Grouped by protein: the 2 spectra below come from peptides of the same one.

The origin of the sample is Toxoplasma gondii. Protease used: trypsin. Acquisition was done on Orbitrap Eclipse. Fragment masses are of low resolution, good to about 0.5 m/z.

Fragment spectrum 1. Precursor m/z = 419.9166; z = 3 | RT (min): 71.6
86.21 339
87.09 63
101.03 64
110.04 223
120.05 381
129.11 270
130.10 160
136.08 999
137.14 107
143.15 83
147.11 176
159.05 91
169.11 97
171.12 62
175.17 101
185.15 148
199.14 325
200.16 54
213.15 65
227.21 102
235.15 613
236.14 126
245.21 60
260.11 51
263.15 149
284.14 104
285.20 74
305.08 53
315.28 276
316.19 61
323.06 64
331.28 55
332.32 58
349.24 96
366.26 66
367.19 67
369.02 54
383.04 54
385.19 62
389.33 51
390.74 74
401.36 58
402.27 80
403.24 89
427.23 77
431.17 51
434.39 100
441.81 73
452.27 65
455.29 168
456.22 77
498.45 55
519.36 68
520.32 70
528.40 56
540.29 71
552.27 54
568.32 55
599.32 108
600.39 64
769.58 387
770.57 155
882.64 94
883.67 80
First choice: YVLLGLFHPAK
Confidence: 99%
Assignments: Y immonium (136.08), a2 (235.15), y7 (769.58), F immonium (120.05), L/I immonium (86.21), y3 (315.28), y1-H2O (129.11), H immonium (110.04), y1 (147.11), y7 isotope (770.57), b2 (263.15), y5 (599.32), y8 (882.64), y8 2+ (441.81), y4 (452.27), y7 2+ (385.19), b5-H2O (528.40), y9 2+ (498.45)

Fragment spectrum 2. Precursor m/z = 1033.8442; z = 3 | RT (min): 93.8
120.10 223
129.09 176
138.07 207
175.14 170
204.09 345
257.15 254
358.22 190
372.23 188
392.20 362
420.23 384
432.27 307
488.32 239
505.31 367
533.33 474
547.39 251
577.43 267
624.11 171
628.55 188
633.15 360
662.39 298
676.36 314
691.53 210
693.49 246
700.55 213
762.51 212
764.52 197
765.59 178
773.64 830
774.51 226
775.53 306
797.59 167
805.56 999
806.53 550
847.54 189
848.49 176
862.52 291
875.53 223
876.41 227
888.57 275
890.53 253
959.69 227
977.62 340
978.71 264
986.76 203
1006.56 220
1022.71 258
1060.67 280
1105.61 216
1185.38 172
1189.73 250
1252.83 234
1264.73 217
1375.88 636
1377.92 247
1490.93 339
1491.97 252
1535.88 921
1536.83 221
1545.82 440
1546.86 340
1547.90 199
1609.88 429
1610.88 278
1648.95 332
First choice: SKEFGAAALFNQILPLM(+15.99)M(+15.99)QSTLEDQER
Confidence: 99%
Assignments: y13 2+ (805.56), y13 (1609.88), b12 2+ (633.15), y8 (977.62), b14 (1490.93), y5 (676.36), y3 (432.27), y13 isotope (1610.88), y8 isotope (978.71), b10 (1022.71), y7 (890.53), b14 isotope (1491.97), y4 (547.39), b13 (1377.92), y10 (1252.83), y8-H2O (959.69), F immonium (120.10), b9 (875.53), b12 (1264.73), y9 (1105.61), y11 2+ (700.55), b8 (762.51), b7 (691.53), a9 (847.54), y1 (175.14)

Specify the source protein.
U2 small nuclear ribonucleoprotein family protein, putative (TGME49_205010, S8F8W2).

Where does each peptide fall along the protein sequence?
SKEFGAAALFNQILPLMMQSTLEDQER (604-630), YVLLGLFHPAK (1331-1341).

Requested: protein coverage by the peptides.
3% (38 of 1386 residues).